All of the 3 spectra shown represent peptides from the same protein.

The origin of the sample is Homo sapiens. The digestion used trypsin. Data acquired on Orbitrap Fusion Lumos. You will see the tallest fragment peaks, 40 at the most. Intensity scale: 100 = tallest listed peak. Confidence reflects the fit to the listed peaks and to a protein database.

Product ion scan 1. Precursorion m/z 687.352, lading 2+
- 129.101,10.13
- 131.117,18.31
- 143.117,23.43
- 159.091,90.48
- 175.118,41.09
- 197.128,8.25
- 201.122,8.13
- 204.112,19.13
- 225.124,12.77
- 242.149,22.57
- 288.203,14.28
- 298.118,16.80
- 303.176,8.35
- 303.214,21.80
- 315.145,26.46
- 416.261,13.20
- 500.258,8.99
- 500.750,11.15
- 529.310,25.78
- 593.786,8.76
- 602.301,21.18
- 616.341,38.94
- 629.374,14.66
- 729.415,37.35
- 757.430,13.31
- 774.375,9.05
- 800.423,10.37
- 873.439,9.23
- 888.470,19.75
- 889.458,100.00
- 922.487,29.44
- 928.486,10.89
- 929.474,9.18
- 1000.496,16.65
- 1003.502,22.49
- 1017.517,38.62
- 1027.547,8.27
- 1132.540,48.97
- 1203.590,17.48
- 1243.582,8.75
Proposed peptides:
1. GIWQC[+57.0215]LSPQ[+0.9840]KR (0.98)
Identified fragments:
175.118: y1
303.214: y2
529.310: y4
616.341: y5
729.415: y6
889.458: y7
1017.517: y8
1203.590: y9
602.301: y9^2
1000.496: y8-17
500.258: y8-18^2
500.750: y8-17^2
593.786: y9-17^2
143.117: a2
201.122: int(LS)
315.145: int(WQ)
159.091: imm(W)

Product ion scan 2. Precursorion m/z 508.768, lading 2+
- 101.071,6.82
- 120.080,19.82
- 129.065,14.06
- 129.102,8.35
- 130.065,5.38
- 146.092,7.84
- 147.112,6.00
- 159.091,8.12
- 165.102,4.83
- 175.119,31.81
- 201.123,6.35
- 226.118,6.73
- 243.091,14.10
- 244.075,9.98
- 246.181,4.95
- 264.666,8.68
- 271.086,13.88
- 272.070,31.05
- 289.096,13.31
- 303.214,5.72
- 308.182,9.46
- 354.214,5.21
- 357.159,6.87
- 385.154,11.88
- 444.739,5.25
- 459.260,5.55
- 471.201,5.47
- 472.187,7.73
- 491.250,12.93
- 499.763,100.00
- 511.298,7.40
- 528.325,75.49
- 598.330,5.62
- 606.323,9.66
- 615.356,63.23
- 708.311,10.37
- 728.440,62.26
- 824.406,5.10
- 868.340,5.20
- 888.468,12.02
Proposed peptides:
1. QC[+57.0215]LSPQKR (0.99)
Identified fragments:
175.119: y1
303.214: y2
528.325: y4
264.666: y4^2
615.356: y5
308.182: y5^2
728.440: y6
888.468: y7
444.739: y7^2
289.096: b2
511.298: y4-17
598.330: y5-17
271.086: b2-18
272.070: b2-17
385.154: b3-17
471.201: b4-18
472.187: b4-17
824.406: b7-18
101.071: a1
499.763: p-18^2
201.123: int(LS)
226.118: int(PQ)
354.214: int(PQK)

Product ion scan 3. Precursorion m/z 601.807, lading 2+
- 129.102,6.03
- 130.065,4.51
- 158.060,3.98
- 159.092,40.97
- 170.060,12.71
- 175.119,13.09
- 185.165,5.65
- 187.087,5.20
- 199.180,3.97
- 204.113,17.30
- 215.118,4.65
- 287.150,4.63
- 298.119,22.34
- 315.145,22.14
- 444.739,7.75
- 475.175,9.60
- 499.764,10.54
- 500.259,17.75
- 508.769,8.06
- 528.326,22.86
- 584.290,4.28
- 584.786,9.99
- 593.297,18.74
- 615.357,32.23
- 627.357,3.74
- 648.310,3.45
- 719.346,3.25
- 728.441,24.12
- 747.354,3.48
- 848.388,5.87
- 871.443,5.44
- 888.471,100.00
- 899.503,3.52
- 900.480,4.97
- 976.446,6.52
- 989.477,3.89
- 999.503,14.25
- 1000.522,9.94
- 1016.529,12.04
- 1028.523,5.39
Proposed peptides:
1. WQC[+57.0215]LSPQKR (0.99)
Identified fragments:
175.119: y1
528.326: y4
615.357: y5
728.441: y6
888.471: y7
444.739: y7^2
1016.529: y8
508.769: y8^2
315.145: b2
475.175: b3
871.443: y7-17
999.503: y8-17
499.764: y8-18^2
500.259: y8-17^2
298.119: b2-17
287.150: a2
593.297: p-17^2
159.092: imm(W)

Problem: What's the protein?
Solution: RPE-retinal G protein-coupled receptor (RGR, P47804).

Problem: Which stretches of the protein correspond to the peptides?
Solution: GIWQCLSPQKR (275-285), WQCLSPQKR (277-285), QCLSPQKR (278-285).

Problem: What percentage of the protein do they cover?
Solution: 11 of 291 residues, which is 4%.